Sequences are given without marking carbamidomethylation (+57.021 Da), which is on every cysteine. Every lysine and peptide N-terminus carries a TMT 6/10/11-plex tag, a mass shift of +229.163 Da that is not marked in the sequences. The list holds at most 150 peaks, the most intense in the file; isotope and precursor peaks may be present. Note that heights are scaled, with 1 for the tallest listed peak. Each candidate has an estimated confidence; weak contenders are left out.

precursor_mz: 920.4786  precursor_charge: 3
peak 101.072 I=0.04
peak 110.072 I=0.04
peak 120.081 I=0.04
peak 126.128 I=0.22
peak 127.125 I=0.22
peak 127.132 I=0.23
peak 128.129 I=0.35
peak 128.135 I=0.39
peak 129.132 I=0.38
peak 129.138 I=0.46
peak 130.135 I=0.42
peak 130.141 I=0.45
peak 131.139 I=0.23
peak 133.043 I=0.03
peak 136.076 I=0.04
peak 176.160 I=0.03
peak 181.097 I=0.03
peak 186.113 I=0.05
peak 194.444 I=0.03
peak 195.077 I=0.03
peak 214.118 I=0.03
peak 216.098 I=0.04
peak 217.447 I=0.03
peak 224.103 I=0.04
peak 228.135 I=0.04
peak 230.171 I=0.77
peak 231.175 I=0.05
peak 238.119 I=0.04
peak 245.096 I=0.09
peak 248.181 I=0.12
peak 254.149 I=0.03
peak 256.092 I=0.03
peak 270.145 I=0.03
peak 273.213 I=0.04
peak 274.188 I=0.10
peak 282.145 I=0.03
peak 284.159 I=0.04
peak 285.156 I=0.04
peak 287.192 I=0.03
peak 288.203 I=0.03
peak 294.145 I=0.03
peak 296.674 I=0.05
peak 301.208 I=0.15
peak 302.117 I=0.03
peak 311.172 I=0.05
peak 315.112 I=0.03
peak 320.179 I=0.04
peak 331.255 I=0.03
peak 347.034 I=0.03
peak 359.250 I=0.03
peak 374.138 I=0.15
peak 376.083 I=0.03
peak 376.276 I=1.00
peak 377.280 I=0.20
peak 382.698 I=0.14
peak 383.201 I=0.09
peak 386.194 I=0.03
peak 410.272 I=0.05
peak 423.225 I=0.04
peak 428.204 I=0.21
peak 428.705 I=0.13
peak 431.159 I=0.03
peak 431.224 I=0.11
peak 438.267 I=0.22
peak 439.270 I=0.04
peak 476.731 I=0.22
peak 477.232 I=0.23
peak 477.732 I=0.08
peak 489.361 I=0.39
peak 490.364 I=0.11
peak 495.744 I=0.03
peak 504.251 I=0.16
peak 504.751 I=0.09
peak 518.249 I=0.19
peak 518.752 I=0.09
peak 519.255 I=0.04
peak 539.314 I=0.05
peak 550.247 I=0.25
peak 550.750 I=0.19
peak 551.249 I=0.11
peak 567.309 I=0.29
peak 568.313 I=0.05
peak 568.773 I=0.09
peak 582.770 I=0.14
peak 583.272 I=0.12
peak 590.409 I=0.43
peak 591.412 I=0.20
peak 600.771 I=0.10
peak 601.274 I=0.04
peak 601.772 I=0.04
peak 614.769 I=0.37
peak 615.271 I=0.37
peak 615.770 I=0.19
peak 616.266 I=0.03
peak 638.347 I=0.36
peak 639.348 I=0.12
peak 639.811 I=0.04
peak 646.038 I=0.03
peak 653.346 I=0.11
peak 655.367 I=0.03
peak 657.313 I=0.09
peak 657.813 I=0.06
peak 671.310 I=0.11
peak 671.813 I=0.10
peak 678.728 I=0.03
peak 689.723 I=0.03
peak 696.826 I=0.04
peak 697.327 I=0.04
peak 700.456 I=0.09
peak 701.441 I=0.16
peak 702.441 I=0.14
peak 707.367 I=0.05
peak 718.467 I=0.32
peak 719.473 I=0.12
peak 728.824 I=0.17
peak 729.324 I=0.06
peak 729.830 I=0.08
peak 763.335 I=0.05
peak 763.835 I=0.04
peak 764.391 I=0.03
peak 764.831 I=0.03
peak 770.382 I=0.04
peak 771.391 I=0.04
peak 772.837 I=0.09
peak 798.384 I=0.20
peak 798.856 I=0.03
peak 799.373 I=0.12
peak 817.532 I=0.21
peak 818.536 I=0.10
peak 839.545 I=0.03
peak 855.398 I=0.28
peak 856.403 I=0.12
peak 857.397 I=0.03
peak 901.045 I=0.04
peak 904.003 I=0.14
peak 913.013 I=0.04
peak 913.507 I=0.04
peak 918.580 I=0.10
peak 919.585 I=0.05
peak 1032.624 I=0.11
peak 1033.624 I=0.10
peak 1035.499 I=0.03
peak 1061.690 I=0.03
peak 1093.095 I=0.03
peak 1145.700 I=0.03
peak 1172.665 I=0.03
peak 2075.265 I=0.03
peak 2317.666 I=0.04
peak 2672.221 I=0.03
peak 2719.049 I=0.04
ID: AHEACGPM[Oxidation]EIDSALNTVQTLK
Probability correct: 0.99
PTMs: oxidation on M8
Calculated mass: 2758.4035 Da
Error: +3.8 ppm
Bonds covered: 18 of 20
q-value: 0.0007
Protein: Talin-2 (Tln2, Q71LX4)
Location: 1044-1064
Observed mass: 2758.414 Da
What each peak is:
* 376.276 = y1
* 489.361 = y2
* 590.409 = y3
* 718.467 = y4
* 817.532 = y5
* 918.580 = y6
* 1032.624 = y7
* 301.208 = b1
* 438.267 = b2
* 567.309 = b3
* 284.159 = b3 2+
* 638.347 = b4
* 798.384 = b5
* 855.398 = b6
* 428.204 = b6 2+
* 476.731 = b7 2+
* 550.247 = b8 2+
* 614.769 = b9 2+
* 671.310 = b10 2+
* 728.824 = b11 2+
* 359.250 = y1-NH3
* 287.192 = y3-NH3 2+
* 700.456 = y4-H2O
* 701.441 = y4-NH3
* 763.335 = b12-H2O 2+
* 798.856 = b13-H2O 2+
* 273.213 = a1
* 410.272 = a2
* 539.314 = a3
* 770.382 = a5
* 216.098 = NT internal
* 228.135 = LN internal
* 245.096 = PM[Oxidation] internal
* 302.117 = GPM[Oxidation] internal
* 315.112 = CGP internal
* 374.138 = PM[Oxidation]E internal
* 431.159 = GPM[Oxidation]E internal
* 101.072 = imm. Q
* 110.072 = imm. H
* 133.043 = imm. C(cam)
* 230.171 = intact tag
* 126.128 = tag reporter
* 127.125 = tag reporter
* 127.132 = tag reporter
* 128.129 = tag reporter
* 128.135 = tag reporter
* 129.132 = tag reporter
* 129.138 = tag reporter
* 130.135 = tag reporter
* 130.141 = tag reporter
* 131.139 = tag reporter
* 231.175 = intact tag M+1
* 377.280 = y1 M+1
* 428.705 = b6 2+ M+1
* 439.270 = b2 M+1
* 477.232 = b7 2+ M+1
* 477.732 = b7 2+ M+2
* 490.364 = y2 M+1
* 550.750 = b8 2+ M+1
* 551.249 = b8 2+ M+2
* 568.313 = b3 M+1
* 591.412 = y3 M+1
* 615.271 = b9 2+ M+1
* 615.770 = b9 2+ M+2
* 616.266 = b9 2+ M+3
* 639.348 = b4 M+1
* 671.813 = b10 2+ M+1
* 702.441 = y4-NH3 M+1
* 719.473 = y4 M+1
* 729.324 = b11 2+ M+1
* 729.830 = b11 2+ M+2
* 763.835 = b12-H2O 2+ M+1
* 818.536 = y5 M+1
* 856.403 = b6 M+1
* 919.585 = y6 M+1
* 1033.624 = y7 M+1

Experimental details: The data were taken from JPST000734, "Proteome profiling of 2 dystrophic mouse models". Biological source: Mus musculus. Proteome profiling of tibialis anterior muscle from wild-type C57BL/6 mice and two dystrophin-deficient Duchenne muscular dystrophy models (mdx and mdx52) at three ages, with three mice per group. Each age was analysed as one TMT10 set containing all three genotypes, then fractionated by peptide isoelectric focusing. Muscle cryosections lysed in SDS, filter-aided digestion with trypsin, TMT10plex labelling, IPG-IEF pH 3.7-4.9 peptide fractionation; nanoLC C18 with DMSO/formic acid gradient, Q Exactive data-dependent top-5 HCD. Recorded for this sample: strain: C57BL/6 background; material: tibialis anterior muscle; health: mixed: healthy and Duchenne muscular dystrophy models; time: 80 weeks of age; multiplexed genotypes: wild type, mdx, mdx52 (3 mice each); fraction: IEF fraction 60. The digesting enzyme was trypsin. Instrument: Q Exactive; fragmentation: HCD.